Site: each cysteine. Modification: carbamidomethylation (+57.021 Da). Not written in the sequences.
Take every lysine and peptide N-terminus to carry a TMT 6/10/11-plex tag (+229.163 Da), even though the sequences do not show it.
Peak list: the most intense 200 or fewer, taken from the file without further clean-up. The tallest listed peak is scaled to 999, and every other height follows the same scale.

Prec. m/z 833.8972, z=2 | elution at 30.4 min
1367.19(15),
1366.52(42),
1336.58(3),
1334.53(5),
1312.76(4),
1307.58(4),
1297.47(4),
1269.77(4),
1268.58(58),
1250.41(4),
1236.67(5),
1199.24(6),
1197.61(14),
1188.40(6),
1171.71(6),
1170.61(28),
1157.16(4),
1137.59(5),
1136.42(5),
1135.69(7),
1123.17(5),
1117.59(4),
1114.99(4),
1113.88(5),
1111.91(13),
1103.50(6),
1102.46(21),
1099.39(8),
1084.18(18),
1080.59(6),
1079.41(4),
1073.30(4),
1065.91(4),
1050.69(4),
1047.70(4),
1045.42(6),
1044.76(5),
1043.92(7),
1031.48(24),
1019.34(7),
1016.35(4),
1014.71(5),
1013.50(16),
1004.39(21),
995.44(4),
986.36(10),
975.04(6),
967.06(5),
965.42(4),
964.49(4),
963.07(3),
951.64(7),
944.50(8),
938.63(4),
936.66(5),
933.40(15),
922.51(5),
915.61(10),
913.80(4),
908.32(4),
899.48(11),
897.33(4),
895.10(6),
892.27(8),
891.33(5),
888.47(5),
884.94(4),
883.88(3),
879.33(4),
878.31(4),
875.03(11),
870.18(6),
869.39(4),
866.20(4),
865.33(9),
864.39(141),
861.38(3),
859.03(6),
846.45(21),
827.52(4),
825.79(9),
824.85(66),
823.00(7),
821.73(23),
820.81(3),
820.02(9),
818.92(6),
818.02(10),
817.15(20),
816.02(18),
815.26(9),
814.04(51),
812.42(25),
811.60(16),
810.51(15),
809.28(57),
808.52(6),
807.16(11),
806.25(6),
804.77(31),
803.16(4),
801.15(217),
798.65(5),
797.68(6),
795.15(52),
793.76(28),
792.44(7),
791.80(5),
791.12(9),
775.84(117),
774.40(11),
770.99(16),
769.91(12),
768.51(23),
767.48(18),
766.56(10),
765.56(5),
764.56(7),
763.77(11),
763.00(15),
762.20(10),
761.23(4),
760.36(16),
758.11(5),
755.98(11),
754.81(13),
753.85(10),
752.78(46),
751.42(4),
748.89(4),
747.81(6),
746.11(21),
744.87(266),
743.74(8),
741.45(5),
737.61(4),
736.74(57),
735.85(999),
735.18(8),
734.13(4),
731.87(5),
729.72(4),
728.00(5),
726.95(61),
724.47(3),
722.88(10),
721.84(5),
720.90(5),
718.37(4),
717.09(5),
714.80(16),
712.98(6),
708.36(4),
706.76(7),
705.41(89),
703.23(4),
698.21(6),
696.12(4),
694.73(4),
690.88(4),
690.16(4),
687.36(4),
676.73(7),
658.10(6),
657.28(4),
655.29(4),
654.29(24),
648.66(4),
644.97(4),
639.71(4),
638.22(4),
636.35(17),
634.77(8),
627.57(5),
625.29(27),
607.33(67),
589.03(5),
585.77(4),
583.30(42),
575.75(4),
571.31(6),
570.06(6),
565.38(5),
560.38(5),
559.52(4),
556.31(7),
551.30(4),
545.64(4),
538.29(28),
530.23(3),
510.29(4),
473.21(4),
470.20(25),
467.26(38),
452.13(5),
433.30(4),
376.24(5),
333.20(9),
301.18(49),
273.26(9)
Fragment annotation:
ion	m/z
y(4)	470.20
y(5) +L	583.30
y(8) +PLA	864.39
y(9) +S(+79.97)	1031.48
y(10) +A	1102.46
y(12) +PS(+79.97)	1366.52
b(1) +A	301.18
y(8)-H2O	846.45
y(10)-H3PO4	1004.39
y(12)-H3PO4	1268.58
b(3)-H3PO4	467.26
b(4)-H3PO4	538.29
b(5)-H3PO4	705.41
precursor-H2O²⁺	824.85
y(8)+i	865.33
y(10)+i	1103.50
y(12)-H3PO4+i	1269.77
Peptide: APS(+79.97)AS(+79.97)PLALHASR
Match confidence: very strong
Precursor mass error: -2.7 ppm | Backbone bonds with an ion: 6 of 12 | Source protein: MICAL-like protein 1 (MICALL1, Q8N3F8) | Taxon: Homo sapiens | Order not fixed by the main ion series: P2-S3, P6-A8, H10-R13

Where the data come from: Sampled organism(s): Homo sapiens. Recorded for this sample: strain: HEK293T; material: cells; extract: phosphopeptide enrichment (Fe-NTA); fraction: 6. Proteins were proteolysed with trypsin. Acquisition: CID on Orbitrap Fusion Lumos. MS2 resolution: low (0.5 m/z tolerance).